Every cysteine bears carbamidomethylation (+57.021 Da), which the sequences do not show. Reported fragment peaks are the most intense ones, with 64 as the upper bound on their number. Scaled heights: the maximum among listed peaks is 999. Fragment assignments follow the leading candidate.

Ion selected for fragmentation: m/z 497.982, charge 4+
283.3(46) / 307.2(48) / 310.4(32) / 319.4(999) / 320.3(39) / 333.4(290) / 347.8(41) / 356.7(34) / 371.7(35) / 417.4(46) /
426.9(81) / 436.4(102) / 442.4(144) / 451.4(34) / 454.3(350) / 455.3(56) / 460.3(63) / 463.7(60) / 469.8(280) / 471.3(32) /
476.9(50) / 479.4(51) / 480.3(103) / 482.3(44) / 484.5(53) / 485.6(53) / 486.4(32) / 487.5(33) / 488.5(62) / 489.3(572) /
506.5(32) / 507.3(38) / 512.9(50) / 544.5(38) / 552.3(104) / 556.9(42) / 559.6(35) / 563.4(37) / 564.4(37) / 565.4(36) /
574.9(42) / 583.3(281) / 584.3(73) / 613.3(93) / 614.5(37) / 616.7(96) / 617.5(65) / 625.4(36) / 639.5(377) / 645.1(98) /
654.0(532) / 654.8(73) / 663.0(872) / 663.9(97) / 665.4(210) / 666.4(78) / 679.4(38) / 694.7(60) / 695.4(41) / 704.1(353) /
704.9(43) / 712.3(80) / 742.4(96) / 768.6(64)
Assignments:
  307.2 y2
  333.4 b5++
  426.9 b10+++
  442.4 y10+++
  454.3 y3
  455.3 y3 isotope
  469.8 b11+++
  480.3 y11+++
  552.3 b4
  583.3 y4
  584.3 y4 isotope
  639.5 b10++
  654.0 y10-H2O++
  663.0 y10++
  665.4 b5
  666.4 b5 isotope
  704.1 b11++
  712.3 y5
ID: DWHLIPKEEEEEFCK
Confidence: high, 99%
PTMs: only the fixed ones | Formula: C89H129N21O29S | Theoretical neutral mass: 1987.8986 Da | Intensity explained: 53% | Bond coverage: 6 of 14 | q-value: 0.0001 | Observed mass: 1987.899 Da | Order taken from the database: D1-L4, P6-E10, C14-K15

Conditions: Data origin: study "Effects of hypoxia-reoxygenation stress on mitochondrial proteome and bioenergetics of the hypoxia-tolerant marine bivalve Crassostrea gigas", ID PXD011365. In terms of species, the sample is from Magallana gigas. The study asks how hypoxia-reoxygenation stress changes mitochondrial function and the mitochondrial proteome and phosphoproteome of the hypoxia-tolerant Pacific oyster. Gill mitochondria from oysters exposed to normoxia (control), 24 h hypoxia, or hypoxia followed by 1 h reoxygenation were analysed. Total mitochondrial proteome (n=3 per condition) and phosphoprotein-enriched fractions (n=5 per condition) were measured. Sample details: material: gill mitochondria; extract: phosphoprotein-enriched mitochondrial proteins. The sample was digested using trypsin. Fragment m/z values are accurate only to about 0.5.